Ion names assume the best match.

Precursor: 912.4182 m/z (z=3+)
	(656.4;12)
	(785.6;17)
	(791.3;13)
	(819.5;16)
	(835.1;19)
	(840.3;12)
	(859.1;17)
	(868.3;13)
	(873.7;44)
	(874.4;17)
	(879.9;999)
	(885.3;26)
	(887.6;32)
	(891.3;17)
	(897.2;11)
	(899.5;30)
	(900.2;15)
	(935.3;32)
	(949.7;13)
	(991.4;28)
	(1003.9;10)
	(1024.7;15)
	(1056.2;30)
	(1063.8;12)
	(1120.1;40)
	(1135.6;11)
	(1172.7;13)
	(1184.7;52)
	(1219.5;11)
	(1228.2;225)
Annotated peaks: 879.9 [parent-H3PO4+++] | 899.5 [y15++] | 935.3 [y16++] | 991.4 [y17++] | 1056.2 [y18++] | 1120.1 [y19++] | 1184.7 [y20++] | 1228.2 [y21++]
Rank 1: S[+79.9663]ISEQELAEVADEYMLSLEENKK
Match confidence: 75%
Could also be: SIS[+79.9663]EQELAEVADEYMLSLEENKK, probability 15%
These differ only in where the modification sits.

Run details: Species of origin: Mus musculus. Conditions of this sample: material: secondary neurospheres (neural stem cells). Digestion enzyme: trypsin. Data acquired on LTQ Orbitrap. Low-resolution MS/MS; allow 0.5 m/z on fragment masses.